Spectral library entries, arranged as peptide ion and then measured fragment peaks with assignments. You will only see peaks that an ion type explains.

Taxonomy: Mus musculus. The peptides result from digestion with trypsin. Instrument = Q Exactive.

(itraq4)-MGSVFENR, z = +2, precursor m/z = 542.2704
	120.0810   0.280 (imm. F)
	145.1080   0.780 (cleaved tag)
	158.0920   0.208 (y1-NH3)
	175.1190   1.000 (y1)
	248.1540   0.086 (a1)
	272.1350   0.178 (y2-NH3)
	283.1440   0.172 (y4++)
	289.1620   0.457 (y2)
	402.1920   0.120 (b3-H2O)
	420.2030   0.157 (b3)
	491.2770   0.102 (a4)
	501.2610   0.148 (b4-H2O)
	519.2730   0.211 (b4)
	565.2710   0.123 (y4)
	666.3400   0.120 (b5)
	751.3750   0.085 (y6)
	790.3830   0.188 (y7-H2O)
	791.3790   0.192 (y7-H2O M+1)
	795.3910   0.150 (b6)
	808.3950   0.600 (y7)
Certainty: confident, 99%

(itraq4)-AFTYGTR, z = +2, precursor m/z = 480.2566
	112.0870   0.117 (imm. R-NH3)
	120.0810   0.179 (imm. F)
	136.0760   0.731 (imm. Y)
	145.1080   0.618 (cleaved tag)
	158.0920   0.389 (y1-NH3)
	175.1190   1.000 (y1)
	188.1510   0.253 (a1)
	216.1450   0.275 (b1)
	259.1400   0.134 (y2-NH3)
	276.1670   0.106 (y2)
	316.1610   0.277 (y3-NH3)
	322.1400   0.071 (internal TYG)
	333.1880   0.165 (y3)
	363.2140   0.089 (b2)
	436.2680   0.165 (a3)
	446.2470   0.192 (b3-H2O)
	464.2630   0.167 (b3)
	496.2520   0.252 (y4)
	597.2990   0.329 (y5)
	744.3680   0.776 (y6)
Certainty: confident, 99%

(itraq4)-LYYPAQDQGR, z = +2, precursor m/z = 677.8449
	101.0710   0.048 (imm. Q)
	136.0760   0.085 (imm. Y)
	145.1080   1.000 (cleaved tag)
	158.0920   0.133 (y1-NH3)
	175.1190   0.315 (y1)
	230.1980   0.149 (a1)
	232.1400   0.060 (y2)
	258.1930   0.311 (b1)
	297.1550   0.126 (internal PAQ)
	342.1870   0.061 (y3-H2O)
	343.1720   0.078 (y3-NH3)
	360.1990   0.712 (y3)
	393.2620   0.047 (a2)
	412.1820   0.184 (internal PAQD)
	421.2560   0.132 (b2)
	475.2260   0.057 (y4)
	556.3260   0.126 (a3)
	584.3200   0.098 (b3)
	674.3230   0.080 (y6)
	754.3470   0.116 (y7-NH3)
	771.3740   0.733 (y7)
	934.4380   0.202 (y8)
	1097.5010   0.295 (y9)
Certainty: confident, 99%

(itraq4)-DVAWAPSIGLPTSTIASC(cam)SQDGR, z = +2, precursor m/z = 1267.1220
	145.1080   0.018 (cleaved tag)
	158.0920   0.021 (y1-NH3)
	167.0810   0.019 (internal PS-H2O)
	175.1180   0.044 (y1)
	185.0920   0.037 (internal PS)
	199.1080   0.021 (internal PT)
	232.1400   0.283 (y2)
	260.1360   0.329 (b1)
	329.1610   0.034 (internal AWA)
	331.2090   0.132 (a2)
	347.1650   0.019 (y3)
	355.1970   0.034 (internal PSIG)
	359.2040   0.310 (b2)
	387.1890   0.027 (internal PTST)
	402.2460   0.082 (a3)
	412.2310   0.020 (b3-H2O)
	428.2320   0.055 (internal VAWA)
	430.2410   1.000 (b3)
	468.2810   0.028 (internal PSIGL)
	562.2590   0.036 (y5)
	588.3260   0.265 (a4)
	616.3210   0.268 (b4)
	687.3580   0.352 (b5)
	722.2880   0.035 (y6)
	809.3200   0.038 (y7)
	880.3570   0.063 (y8)
	993.4440   0.020 (y9)
	1094.4890   0.024 (y10)
	1181.5310   0.030 (y11)
	1362.6010   0.029 (y13-NH3)
	1379.6200   0.183 (y13)
	1531.7250   0.023 (y15-H2O)
	1549.7321   0.062 (y15)
	1662.8110   0.031 (y16)
	1846.8879   0.048 (y18)
Certainty: confident, 99%

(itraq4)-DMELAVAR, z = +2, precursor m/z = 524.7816
	145.1080   0.377 (cleaved tag)
	158.0920   0.219 (y1-NH3)
	171.1130   0.072 (internal AV)
	175.1190   1.000 (y1)
	229.1300   0.287 (y2-NH3)
	246.1560   0.139 (y2)
	260.1360   0.776 (b1)
	261.0900   0.074 (internal ME)
	328.1980   0.126 (y3-NH3)
	345.2250   0.097 (y3)
	391.1770   0.147 (b2)
	416.2610   0.285 (y4)
	445.2120   0.077 (internal MELA)
	492.2250   0.150 (a3)
	520.2200   0.640 (b3)
	529.3460   0.551 (y5)
	605.3100   0.074 (a4)
	633.3040   0.531 (b4)
	658.3890   0.355 (y6)
	704.3410   0.622 (b5)
	789.4290   0.946 (y7)
	803.4090   0.094 (b6)
Certainty: confident, 99%

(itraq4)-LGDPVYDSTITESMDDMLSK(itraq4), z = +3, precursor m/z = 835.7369
	104.0530   0.076 (imm. M)
	136.0760   0.359 (imm. Y)
	145.1090   0.345 (cleaved tag)
	258.1940   0.152 (b1)
	291.2150   0.767 (y1)
	315.2150   0.149 (b2)
	378.2470   0.492 (y2)
	430.2420   1.000 (b3)
	475.2180   0.133 (internal DPVY)
	491.3290   0.261 (y3)
	622.3720   0.190 (y4)
	626.3630   0.453 (b5)
	737.3990   0.209 (y5)
	789.4280   0.189 (b6)
	852.4190   0.152 (y6)
	904.4540   0.207 (b7)
	983.4660   0.129 (y7)
	1074.5179   0.153 (b9-H2O)
	1092.5350   0.142 (b9)
Certainty: confident, 99%